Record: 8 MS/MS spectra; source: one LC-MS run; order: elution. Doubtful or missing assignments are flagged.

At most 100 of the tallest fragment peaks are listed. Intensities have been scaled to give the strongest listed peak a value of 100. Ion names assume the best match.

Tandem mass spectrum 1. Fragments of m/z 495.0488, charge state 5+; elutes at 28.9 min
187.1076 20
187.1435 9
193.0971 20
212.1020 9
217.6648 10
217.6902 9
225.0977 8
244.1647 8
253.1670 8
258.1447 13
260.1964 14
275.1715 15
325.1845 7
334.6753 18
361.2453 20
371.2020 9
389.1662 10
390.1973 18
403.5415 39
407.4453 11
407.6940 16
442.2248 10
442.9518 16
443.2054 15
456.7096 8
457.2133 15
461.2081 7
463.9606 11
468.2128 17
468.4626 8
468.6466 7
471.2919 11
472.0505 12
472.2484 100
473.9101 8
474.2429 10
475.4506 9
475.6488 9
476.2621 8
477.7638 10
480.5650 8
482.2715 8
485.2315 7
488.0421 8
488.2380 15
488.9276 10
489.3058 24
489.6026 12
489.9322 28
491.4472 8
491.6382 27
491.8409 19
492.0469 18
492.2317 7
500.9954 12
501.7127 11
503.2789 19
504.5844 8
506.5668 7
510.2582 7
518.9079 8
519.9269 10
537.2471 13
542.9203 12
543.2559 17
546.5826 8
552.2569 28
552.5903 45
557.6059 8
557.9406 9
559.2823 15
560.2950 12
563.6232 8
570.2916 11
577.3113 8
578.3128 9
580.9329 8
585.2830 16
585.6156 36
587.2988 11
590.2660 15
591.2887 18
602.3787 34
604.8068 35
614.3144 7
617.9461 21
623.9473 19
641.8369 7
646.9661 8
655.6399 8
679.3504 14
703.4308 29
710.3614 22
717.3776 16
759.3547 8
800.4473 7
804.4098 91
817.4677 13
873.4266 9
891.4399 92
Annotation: 253.1670: b2-NH3, 260.1964: y2, 361.2453: y3, 471.2919: y4-H2O, 472.2484: b4, 475.4506: p-H3PO4^5, 475.6488: p-H3PO4^5 13C, 477.7638: y8++, 489.3058: y4, 491.4472: p-H2O^5, 491.6382: p-NH3^5, 491.8409: p-NH3^5 13C, 506.5668: b13+++, 552.2569: b14+++, 552.5903: b14+++ 13C, 559.2823: b5, 563.6232: y14+++, 570.2916: b10++, 590.2660: b15+++, 602.3787: y5, 604.8068: b11-H3PO4++, 623.9473: b16+++, 703.4308: y6, 710.3614: b13-H3PO4++, 759.3547: b13++, 800.4473: y7-NH3, 817.4677: y7
First choice: LRSDSHSRSLS(ph)PNHNTLQTLK - fairly high; LRSDSHSRS(ph)LSPNHNTLQTLK - very low; LRSDSHS(ph)RSLSPNHNTLQTLK - very low
Molecular formula: C99H168N35O37P; Monoisotopic mass: 2470.2078 Da; From protein: E3 ubiquitin-protein ligase MYCBP2 (Mycbp2, Q7TPH6); Measured neutral mass: 2470.208 Da

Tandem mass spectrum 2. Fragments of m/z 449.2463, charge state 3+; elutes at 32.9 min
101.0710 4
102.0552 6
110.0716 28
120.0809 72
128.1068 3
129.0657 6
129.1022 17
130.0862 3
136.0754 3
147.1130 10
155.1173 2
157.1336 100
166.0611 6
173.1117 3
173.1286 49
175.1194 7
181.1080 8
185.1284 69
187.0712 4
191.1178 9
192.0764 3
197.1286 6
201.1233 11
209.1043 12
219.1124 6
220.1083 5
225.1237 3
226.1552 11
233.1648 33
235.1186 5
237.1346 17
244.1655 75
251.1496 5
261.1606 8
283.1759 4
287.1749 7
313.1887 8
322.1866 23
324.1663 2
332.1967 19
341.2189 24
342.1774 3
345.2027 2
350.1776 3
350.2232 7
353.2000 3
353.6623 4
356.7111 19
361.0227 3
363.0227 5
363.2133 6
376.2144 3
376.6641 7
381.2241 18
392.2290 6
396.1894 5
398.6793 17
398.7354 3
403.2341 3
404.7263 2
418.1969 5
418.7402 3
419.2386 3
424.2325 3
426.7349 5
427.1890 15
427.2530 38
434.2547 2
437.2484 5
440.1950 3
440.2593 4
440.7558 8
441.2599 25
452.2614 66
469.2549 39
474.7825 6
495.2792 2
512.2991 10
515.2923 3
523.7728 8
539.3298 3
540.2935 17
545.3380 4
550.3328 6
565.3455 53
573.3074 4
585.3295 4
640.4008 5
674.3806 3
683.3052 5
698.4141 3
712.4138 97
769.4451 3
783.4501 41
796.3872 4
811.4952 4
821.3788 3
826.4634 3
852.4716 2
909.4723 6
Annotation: 110.0716: immonium H, 129.1022: y1-H2O, 130.0862: y1-NH3, 147.1130: y1, 173.1286: a2, 201.1233: b2, 226.1552: y2-H2O, 244.1655: y2, 313.1887: y3-H3PO4, 419.2386: b4-H2O, 437.2484: b4, 474.7825: y9-H3PO4++, 523.7728: y9++, 550.3328: b5, 573.3074: y10++, 585.3295: y6-H3PO4, 683.3052: y6, 698.4141: y7-H3PO4, 796.3872: y7, 811.4952: y8-H3PO4, 909.4723: y8
First choice: TVVHLLSGKS(ph)PK - low; TVVHLLS(ph)GKSPK - low
From protein: Treacle protein (Tcof1, O08784); Measured neutral mass: 1344.717 Da

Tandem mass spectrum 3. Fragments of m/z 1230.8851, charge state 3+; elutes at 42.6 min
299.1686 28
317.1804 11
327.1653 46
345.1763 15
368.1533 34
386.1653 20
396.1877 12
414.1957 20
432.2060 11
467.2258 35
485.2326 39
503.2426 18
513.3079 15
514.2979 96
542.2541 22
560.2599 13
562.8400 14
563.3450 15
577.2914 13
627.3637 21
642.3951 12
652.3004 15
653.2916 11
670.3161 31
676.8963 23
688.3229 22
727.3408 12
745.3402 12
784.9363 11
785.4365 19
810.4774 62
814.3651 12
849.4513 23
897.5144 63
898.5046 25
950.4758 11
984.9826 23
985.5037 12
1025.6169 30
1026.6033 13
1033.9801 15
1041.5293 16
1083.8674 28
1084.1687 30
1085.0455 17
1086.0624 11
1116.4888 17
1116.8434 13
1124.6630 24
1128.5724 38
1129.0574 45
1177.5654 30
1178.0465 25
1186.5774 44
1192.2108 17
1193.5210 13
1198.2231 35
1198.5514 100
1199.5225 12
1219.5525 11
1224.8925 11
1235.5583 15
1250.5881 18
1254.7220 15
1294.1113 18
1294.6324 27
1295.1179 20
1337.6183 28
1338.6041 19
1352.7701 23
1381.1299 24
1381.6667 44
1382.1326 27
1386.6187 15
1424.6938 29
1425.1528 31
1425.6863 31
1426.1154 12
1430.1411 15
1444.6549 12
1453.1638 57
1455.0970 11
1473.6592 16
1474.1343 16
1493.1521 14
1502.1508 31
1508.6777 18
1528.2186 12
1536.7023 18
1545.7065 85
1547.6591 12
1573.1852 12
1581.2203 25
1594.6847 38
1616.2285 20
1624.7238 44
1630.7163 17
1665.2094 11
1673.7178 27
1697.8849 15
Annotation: 317.1804: a4, 327.1653: b4-H2O, 345.1763: b4, 414.1957: b5-H2O, 432.2060: b5, 485.2326: b6-H2O, 503.2426: b6, 513.3079: y10++, 514.2979: y5, 542.2541: b7-H2O, 560.2599: b7, 562.8400: y11++, 563.3450: y11++ 13C, 627.3637: y12++, 642.3951: y6, 670.3161: b8-H2O, 676.8963: y13++, 688.3229: b8, 727.3408: b9-H2O, 745.3402: b9, 784.9363: y15++, 785.4365: y15++ 13C, 810.4774: y8, 814.3651: b10-H2O, 849.4513: y16++, 897.5144: y9, 950.4758: y18++, 984.9826: y19-H3PO4++, 1025.6169: y10, 1033.9801: y19++, 1041.5293: y20-H3PO4++, 1085.0455: y21-H3PO4++, 1124.6630: y11, 1128.5724: y22-H3PO4++, 1177.5654: y22++, 1198.2231: p-H3PO4+++, 1198.5514: p-H3PO4+++ 13C, 1224.8925: p-H2O+++, 1250.5881: y24-H3PO4++, 1294.1113: y25-H3PO4++, 1337.6183: y26-H3PO4++, 1352.7701: y13, 1381.1299: y27-H3PO4++, 1386.6187: y26++, 1424.6938: y28-H3PO4++, 1430.1411: y27++, 1453.1638: y29-H3PO4++, 1473.6592: y28++, 1493.1521: y29-H2O++, 1502.1508: y29++, 1545.7065: y31-H3PO4++, 1581.2203: y32-H3PO4++, 1594.6847: y31++, 1624.7238: b18, 1665.2094: y33-NH3++, 1673.7178: y33++, 1697.8849: y16
First choice: SGTVSAGQGSSSSEDSSIS(ph)SDETDVEVKSPAKPAQAK - fairly high; SGTVSAGQGSSSSEDSSISS(ph)DETDVEVKSPAKPAQAK - very low
Molecular formula: C145H241N42O68P; Monoisotopic mass: 3689.6429 Da; From protein: Treacle protein (Tcof1, O08784); Measured neutral mass: 3689.633 Da

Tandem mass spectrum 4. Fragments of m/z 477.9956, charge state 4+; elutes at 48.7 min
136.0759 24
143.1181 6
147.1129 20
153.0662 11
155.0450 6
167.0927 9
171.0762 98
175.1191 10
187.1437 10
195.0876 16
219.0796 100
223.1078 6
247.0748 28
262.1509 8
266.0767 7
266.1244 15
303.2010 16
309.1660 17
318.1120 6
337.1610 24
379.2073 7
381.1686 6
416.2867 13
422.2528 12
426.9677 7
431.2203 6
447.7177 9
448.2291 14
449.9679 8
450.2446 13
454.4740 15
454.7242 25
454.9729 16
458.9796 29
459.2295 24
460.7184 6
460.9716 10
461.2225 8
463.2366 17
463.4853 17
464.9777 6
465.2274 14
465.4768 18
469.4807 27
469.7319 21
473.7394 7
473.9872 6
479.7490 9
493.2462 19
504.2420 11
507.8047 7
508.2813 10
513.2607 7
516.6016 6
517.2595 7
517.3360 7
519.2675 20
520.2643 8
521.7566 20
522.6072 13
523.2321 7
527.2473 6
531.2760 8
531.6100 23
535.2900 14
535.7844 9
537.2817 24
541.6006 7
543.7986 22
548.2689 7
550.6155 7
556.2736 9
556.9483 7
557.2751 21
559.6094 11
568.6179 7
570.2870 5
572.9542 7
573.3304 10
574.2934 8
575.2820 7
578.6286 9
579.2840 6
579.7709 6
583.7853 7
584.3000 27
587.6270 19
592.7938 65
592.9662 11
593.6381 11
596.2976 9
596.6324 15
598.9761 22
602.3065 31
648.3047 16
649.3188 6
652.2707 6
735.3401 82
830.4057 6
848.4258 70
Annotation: nothing assigned
First choice: no reliable match
Measured neutral mass: 1907.953 Da

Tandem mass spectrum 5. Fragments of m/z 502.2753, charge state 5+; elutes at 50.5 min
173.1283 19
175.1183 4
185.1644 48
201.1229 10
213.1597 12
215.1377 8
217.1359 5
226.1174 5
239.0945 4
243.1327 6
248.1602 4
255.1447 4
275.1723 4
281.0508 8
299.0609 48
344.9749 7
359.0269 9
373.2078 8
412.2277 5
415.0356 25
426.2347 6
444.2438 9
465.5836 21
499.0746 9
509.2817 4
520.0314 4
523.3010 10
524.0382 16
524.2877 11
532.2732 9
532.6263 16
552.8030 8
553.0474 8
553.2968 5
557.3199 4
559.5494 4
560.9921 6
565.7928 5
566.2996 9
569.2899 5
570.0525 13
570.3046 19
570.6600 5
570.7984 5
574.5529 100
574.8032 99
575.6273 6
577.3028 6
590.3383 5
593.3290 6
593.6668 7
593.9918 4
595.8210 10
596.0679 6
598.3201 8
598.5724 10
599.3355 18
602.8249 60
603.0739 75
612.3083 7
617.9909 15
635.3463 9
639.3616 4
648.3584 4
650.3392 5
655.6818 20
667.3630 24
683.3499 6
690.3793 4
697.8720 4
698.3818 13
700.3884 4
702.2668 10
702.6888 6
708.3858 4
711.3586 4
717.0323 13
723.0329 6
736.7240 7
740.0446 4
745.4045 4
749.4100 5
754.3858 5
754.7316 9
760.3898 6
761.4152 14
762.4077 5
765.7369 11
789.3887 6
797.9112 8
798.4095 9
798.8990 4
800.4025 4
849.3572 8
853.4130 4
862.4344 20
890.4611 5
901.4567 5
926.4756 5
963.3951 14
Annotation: nothing assigned
First choice: no confident match
Measured neutral mass: 2506.340 Da

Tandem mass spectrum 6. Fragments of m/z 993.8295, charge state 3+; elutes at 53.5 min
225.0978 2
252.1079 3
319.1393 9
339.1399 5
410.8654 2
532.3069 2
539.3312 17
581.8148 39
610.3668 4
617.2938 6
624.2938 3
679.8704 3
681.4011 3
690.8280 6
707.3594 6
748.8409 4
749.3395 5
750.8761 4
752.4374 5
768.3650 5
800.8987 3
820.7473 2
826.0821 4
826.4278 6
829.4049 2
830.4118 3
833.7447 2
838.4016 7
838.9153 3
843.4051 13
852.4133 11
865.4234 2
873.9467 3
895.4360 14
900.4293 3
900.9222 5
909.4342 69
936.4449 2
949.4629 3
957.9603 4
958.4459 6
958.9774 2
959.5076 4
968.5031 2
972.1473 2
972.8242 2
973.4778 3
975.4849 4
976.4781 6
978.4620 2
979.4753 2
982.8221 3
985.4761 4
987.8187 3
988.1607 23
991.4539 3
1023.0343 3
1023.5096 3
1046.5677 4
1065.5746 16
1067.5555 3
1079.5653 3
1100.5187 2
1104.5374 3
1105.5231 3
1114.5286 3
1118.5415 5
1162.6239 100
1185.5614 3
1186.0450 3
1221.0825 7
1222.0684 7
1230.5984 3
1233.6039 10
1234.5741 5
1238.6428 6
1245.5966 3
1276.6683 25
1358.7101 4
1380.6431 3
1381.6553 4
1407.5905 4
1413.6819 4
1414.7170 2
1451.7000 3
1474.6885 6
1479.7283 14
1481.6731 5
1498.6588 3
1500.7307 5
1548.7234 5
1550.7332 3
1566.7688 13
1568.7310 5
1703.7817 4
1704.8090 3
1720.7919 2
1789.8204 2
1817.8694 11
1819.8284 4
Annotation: 225.0978: int SH, 252.1079: int HN, 339.1399: int SHN, 539.3312: y5, 581.8148: y12++, 610.3668: y6, 617.2938: b13++, 681.4011: y7, 690.8280: b14++, 707.3594: y14++, 750.8761: y15++, 752.4374: y8, 829.4049: b9-H2O, 843.4051: b17-H2O++, 852.4133: b17++, 865.4234: y17-NH3++, 873.9467: y17++, 900.4293: b18-H2O++, 900.9222: b18-NH3++, 909.4342: b18++, 949.4629: b19-NH3++, 957.9603: b19++, 968.5031: y10, 987.8187: p-H2O+++, 988.1607: p-NH3+++, 991.4539: b11, 1023.5096: y20++, 1065.5746: y11, 1104.5374: b12, 1105.5231: b22-H2O++, 1114.5286: b22++, 1162.6239: y12, 1185.5614: b24++, 1221.0825: b25++, 1233.6039: b13, 1276.6683: y13, 1380.6431: b14, 1381.6553: b14 13C, 1479.7283: b15, 1500.7307: y15, 1548.7234: b16-H2O, 1566.7688: b16, 1817.8694: b18
First choice: VSAGR(me)GSMSSGLEFVSHNPPSEAAAPPVAR - medium
Measured neutral mass: 2978.467 Da

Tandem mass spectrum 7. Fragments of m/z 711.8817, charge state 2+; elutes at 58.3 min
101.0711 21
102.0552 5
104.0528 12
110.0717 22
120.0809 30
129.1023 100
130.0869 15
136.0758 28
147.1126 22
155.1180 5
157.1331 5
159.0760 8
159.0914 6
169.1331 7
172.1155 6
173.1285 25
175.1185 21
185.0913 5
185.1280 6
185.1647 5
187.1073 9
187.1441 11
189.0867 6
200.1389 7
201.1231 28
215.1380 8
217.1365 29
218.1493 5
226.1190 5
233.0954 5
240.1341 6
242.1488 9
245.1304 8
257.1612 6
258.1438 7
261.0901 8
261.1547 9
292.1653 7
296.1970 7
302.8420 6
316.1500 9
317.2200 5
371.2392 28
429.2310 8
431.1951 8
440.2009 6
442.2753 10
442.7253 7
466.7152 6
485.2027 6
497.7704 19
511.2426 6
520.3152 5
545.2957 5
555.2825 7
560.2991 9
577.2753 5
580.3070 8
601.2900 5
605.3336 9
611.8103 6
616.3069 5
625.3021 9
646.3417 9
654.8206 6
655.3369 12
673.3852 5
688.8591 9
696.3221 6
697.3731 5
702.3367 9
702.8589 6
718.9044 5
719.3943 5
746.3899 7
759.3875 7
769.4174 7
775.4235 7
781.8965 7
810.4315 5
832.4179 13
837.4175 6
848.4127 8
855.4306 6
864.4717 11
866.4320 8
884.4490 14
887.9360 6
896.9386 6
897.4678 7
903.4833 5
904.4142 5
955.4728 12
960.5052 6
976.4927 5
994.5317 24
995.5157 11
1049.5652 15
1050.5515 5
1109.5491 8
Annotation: 101.0711: immonium Q, 110.0717: immonium H, 129.1023: y1-H2O, 130.0869: y1-NH3, 147.1126: y1, 173.1285: a2, 201.1231: b2, 257.1612: y2-H2O, 258.1438: y2-NH3, 296.1970: b3-H2O, 316.1500: int SLD, 429.2310: b4, 497.7704: y9++, 555.2825: y10++, 560.2991: y5, 611.8103: y11++, 646.3417: y12-H2O++, 655.3369: y12++, 673.3852: y6, 810.4315: y7, 897.4678: y8, 994.5317: y9, 1109.5491: y10
First choice: LSLDPSHIGDLQK - high
Molecular formula: C62H103N17O21; Monoisotopic mass: 1421.7514 Da; From protein: FMR1-interacting protein NUFIP2 (Nufip2, Q5F2E7); Measured neutral mass: 1421.749 Da

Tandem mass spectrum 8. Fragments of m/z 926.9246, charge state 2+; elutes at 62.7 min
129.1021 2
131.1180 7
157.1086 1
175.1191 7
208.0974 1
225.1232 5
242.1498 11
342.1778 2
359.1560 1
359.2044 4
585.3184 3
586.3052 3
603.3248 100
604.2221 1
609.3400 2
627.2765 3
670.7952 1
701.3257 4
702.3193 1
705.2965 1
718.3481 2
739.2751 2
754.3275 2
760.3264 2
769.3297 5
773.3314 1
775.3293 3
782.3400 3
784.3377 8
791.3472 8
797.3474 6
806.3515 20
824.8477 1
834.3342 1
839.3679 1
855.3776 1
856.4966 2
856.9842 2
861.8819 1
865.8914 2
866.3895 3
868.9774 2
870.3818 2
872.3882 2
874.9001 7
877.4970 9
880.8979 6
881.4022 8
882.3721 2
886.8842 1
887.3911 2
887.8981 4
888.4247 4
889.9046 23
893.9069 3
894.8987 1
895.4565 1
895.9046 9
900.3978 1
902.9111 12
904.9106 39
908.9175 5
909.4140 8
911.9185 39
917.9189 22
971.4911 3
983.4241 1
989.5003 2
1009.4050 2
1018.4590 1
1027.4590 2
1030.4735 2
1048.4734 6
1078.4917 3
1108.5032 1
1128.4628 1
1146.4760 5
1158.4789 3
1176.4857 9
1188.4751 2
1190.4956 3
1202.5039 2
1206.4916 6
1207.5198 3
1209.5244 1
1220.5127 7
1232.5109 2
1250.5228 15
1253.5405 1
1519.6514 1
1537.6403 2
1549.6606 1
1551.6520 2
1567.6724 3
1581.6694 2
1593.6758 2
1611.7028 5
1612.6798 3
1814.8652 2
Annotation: 157.1086: y1-H2O, 175.1191: y1, 225.1232: b2-NH3, 242.1498: b2, 342.1778: y3-NH3, 359.1560: int PSSS, 359.2044: y3, 585.3184: y5-H2O, 603.3248: y5, 627.2765: y11++, 670.7952: y12++, 701.3257: y6-NH3, 705.2965: y13-H2O++, 718.3481: y6, 797.3474: y15-H2O++, 806.3515: y15++, 870.3818: y16++, 917.9189: p-H2O++, 971.4911: y9-H2O, 989.5003: y9, 1232.5109: b12-H2O, 1250.5228: b12, 1253.5405: y11, 1593.6758: y15-H2O, 1611.7028: y15
First choice: LQPSSSPETGLDPFPSR and a calcium ion in place of two protons (+37.947 Da), position not fixed by the fragments - fairly high
From protein: Ataxin-2-like protein (Atxn2l, Q7TQH0); Measured neutral mass: 1851.835 Da

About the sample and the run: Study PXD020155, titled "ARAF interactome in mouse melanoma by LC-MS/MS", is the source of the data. Sample species: Mus musculus. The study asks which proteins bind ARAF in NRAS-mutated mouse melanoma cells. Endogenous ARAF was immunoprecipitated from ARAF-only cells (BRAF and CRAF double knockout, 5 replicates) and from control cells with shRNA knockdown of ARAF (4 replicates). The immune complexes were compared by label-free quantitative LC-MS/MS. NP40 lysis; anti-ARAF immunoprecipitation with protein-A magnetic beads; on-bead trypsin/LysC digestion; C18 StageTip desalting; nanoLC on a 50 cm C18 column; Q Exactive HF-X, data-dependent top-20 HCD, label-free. Digestion protease: trypsin. Tandem mass spectra were obtained on Q Exactive HF-X by means of HCD fragmentation.